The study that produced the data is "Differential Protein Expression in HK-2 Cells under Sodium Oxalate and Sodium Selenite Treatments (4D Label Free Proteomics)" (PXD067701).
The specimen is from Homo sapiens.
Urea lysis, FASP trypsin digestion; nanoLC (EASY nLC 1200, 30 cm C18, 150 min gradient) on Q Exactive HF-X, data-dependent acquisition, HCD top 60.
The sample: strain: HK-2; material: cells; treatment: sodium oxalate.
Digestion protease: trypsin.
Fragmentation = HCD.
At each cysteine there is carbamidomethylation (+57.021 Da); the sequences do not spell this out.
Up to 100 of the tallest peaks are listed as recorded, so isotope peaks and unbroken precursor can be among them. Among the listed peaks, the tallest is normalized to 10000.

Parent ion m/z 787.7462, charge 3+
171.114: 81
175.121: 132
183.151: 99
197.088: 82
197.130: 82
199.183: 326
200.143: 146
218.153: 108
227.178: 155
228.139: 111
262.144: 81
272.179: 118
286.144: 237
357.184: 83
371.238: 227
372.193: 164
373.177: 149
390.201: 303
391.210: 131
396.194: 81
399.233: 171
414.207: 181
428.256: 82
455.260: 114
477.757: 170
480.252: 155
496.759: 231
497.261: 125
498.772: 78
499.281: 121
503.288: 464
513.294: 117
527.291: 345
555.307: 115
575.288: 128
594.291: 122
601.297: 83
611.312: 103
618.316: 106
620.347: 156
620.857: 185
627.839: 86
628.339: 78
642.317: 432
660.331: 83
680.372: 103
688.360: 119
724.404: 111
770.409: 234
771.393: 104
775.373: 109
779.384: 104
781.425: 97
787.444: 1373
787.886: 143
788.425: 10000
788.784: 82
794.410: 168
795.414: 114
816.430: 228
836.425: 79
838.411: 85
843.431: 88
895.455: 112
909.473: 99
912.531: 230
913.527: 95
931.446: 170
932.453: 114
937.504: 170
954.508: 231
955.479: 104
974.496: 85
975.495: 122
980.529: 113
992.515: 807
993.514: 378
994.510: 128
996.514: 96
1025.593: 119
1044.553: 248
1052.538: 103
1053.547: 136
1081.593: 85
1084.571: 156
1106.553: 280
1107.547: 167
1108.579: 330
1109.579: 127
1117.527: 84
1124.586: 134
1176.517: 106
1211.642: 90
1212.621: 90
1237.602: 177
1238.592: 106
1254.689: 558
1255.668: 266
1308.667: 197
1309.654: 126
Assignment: LIGDAAK[Carbamyl]NQVAMNPTNTVFDAK 85%
Modified residues: carbamylation on K7
Formula: C101H165N29O34S
Theoretical neutral mass: 2360.1794 Da
Precursor mass error: +15.8 ppm
Bonds covered: 12 of 21
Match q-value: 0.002
Measured neutral mass: 2360.217 Da
Order not shown by the fragments: G3-D4, A5-Q9, T17-V18, F19-D20, A21-K22
Labelled peaks: y9+ at 992.515 | y9+ iso1 at 993.514 | b10++ at 527.291 | a2+ at 199.183 | y10+ at 1106.553 | b12+ at 1255.668 | IGD internal at 286.144 | y9++ at 496.759 | b9+ at 954.508 | y11+ at 1237.602 | b4+ at 399.233 | b9++ at 477.757 | y7+ at 794.410 | y10+ iso1 at 1107.547 | b2+ at 227.178 | y4+ at 480.252 | y2-H2O+ at 200.143 | y9+ iso2 at 994.510 | y9++ iso1 at 497.261 | y9-NH3+ at 975.495 | y7+ iso1 at 795.414 | y8+ at 895.455 | y2+ at 218.153 | y6+ at 680.372 | y9-H2O+ at 974.496